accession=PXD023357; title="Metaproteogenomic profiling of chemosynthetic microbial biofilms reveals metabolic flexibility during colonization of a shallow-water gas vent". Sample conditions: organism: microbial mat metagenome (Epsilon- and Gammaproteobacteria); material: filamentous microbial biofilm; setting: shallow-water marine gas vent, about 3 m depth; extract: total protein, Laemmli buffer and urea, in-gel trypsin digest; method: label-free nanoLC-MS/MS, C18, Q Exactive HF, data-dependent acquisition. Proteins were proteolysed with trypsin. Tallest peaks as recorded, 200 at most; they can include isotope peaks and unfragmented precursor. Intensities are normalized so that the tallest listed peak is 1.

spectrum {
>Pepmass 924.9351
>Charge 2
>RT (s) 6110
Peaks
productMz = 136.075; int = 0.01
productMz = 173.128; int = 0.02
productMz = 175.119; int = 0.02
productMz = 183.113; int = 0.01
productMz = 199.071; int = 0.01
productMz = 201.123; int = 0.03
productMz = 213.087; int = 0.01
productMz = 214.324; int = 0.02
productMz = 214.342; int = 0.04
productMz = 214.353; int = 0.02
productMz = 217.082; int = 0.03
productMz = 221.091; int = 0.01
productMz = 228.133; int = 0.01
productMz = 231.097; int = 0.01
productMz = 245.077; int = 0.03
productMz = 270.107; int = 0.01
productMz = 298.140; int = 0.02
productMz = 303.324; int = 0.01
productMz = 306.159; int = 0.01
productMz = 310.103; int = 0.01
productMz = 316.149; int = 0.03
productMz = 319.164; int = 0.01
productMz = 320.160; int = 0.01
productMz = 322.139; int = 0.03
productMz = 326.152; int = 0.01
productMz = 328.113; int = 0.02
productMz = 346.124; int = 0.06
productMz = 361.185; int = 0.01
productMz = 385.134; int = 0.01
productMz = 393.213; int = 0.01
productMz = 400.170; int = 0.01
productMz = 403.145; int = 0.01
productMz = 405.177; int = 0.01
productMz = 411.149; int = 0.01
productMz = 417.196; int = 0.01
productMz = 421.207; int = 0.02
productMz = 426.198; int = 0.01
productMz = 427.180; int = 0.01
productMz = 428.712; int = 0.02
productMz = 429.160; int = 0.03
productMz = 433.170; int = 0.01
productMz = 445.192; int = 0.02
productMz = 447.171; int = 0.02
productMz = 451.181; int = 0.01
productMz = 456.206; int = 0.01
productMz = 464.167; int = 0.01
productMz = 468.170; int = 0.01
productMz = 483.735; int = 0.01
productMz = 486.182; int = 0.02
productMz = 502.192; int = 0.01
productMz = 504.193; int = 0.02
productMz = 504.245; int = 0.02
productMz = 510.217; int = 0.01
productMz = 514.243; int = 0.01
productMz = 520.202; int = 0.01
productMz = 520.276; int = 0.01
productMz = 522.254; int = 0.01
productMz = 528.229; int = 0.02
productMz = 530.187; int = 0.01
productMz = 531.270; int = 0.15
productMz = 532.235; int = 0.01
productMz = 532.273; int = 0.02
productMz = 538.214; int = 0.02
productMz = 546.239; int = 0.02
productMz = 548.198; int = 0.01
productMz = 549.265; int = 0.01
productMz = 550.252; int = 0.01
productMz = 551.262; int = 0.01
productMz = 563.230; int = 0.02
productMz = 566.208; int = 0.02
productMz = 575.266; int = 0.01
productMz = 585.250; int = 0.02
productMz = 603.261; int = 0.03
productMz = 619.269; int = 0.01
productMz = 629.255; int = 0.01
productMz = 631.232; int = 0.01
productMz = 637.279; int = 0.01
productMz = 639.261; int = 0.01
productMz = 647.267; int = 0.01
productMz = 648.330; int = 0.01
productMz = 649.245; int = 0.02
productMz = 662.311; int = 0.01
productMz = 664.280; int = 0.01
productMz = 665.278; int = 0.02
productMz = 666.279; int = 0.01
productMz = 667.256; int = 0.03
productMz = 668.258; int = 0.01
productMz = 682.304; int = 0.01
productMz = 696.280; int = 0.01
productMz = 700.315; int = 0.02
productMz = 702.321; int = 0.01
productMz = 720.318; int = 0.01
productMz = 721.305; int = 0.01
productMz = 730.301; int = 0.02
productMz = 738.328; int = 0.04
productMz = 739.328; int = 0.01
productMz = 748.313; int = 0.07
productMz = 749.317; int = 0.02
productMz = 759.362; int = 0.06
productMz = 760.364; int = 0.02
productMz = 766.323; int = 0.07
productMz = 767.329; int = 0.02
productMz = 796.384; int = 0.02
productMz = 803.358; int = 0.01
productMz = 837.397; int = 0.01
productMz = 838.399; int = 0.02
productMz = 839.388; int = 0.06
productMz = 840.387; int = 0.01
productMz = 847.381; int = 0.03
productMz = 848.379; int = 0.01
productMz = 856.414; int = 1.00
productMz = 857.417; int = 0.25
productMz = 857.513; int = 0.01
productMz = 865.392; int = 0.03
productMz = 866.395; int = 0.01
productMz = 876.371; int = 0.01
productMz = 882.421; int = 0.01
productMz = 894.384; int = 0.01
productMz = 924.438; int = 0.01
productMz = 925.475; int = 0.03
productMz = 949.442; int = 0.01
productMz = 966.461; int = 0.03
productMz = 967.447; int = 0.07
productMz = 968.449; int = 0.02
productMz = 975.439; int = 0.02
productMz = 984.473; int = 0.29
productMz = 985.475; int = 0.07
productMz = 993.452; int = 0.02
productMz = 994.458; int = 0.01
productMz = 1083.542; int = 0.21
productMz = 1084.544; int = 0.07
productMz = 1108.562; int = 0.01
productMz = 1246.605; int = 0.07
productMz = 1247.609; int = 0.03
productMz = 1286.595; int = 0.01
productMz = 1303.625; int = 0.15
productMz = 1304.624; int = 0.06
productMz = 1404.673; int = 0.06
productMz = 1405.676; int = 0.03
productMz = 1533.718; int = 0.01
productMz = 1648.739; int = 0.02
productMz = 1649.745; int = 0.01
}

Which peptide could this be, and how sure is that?
VTDETGYVQPPMPQMR, 99%

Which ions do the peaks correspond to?
y1: 175.119
y2: 306.159
y4: 531.270
y5: 662.311
y6: 759.362
y7: 856.414
y8: 984.473
y9: 1083.542
y10: 1246.605
y11: 1303.625
y12: 1404.673
y13: 1533.718
y14: 1648.739
b2: 201.123
b3: 316.149
b4: 445.192
b5: 546.239
b6: 603.261
b7: 766.323
b8: 865.392
b9: 993.452
y4-NH3: 514.243
y7-NH3: 839.388
y8-NH3: 967.447
y11-NH3: 1286.595
b2-H2O: 183.113
b3-H2O: 298.140
b4-H2O: 427.180
b5-H2O: 528.229
b6-H2O: 585.250
b7-H2O: 748.313
b8-H2O: 847.381
b9-H2O: 975.439
a2: 173.128
a4: 417.196
a6: 575.266
a7: 738.328
a8: 837.397
TD-H2O internal: 199.071
ET-H2O internal: 213.087
TD internal: 217.082
GY internal: 221.091
VQ internal: 228.133
ET internal: 231.097
DE internal: 245.077
GYV internal: 320.160
TGY internal: 322.139
PPM internal: 326.152
TDE-H2O internal: 328.113
TDE internal: 346.124
DETG internal: 403.145
TGYV internal: 421.207
TDET internal: 447.171
ETGY internal: 451.181
PPMPQ internal: 551.262
PPMPQM internal: 682.304
immonium Y: 136.075
y4 M+1: 532.273
a7 M+1: 739.328
b7-H2O M+1: 749.317
y6 M+1: 760.364
b7 M+1: 767.329
y7-NH3 M+1: 840.387
b8-H2O M+1: 848.379
y7 M+1: 857.417
b8 M+1: 866.395
y8-NH3 M+1: 968.449
y8 M+1: 985.475
b9 M+1: 994.458
y9 M+1: 1084.544
y10 M+1: 1247.609
y11 M+1: 1304.624
y12 M+1: 1405.676
y14 M+1: 1649.745

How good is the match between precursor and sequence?
Theoretical m/z 924.9346; mass error +0.6 ppm.

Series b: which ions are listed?
b2, b3, b4, b5, b6, b7, b8 and b9.

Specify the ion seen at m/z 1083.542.
m/z 1083.542 is identified as y9, representing the last 9 residues (VQPPMPQMR), charge 1+.